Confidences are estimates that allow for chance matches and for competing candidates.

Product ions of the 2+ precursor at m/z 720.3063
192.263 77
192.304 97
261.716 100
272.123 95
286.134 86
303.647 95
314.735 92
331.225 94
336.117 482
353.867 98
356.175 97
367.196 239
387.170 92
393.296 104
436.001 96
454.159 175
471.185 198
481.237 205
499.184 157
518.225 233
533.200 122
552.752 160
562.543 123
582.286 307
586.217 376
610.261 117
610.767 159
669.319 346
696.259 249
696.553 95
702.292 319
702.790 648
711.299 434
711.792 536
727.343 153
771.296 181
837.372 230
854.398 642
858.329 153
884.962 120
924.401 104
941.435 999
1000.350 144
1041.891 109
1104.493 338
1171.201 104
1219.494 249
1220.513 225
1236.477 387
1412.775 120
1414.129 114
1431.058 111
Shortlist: {"GYDYSQGSTNYGK": "very strong"}
PTMs: none
Molecular formula: C62H86N16O24
Precursor error: -1.4 ppm
Share of listed intensity explained: 61%
Bond coverage: 9 of 12
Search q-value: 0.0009
Organism: Homo sapiens
Neutral mass: 1438.598 Da
Residues the ladder does not order: G1-Y2, Q6-G7, G12-K13
Matched peaks: 367.196 -> y3, 481.237 -> y4, 582.286 -> y5, 669.319 -> y6, 854.398 -> y8, 941.435 -> y9, 1104.493 -> y10, 552.752 -> y10++, 610.261 -> y11++, 336.117 -> b3, 499.184 -> b4, 586.217 -> b5, 771.296 -> b7, 858.329 -> b8, 1236.477 -> b11, 837.372 -> y8-NH3, 924.401 -> y9-NH3, 696.259 -> b6-H2O, 471.185 -> a4, 711.299 -> precursor-H2O++, 711.792 -> precursor-NH3++, 610.767 -> y11++ 13C

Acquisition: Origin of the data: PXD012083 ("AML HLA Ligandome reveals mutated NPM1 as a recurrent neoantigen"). Species sampled: Homo sapiens. Conditions of this sample: material: peripheral blood mononuclear cells; clinical group: acute myeloid leukemia; extract: HLA-bound peptides (immunoprecipitation). The peptides went into the measurement without being digested by a protease. Tandem mass spectra were obtained by CID.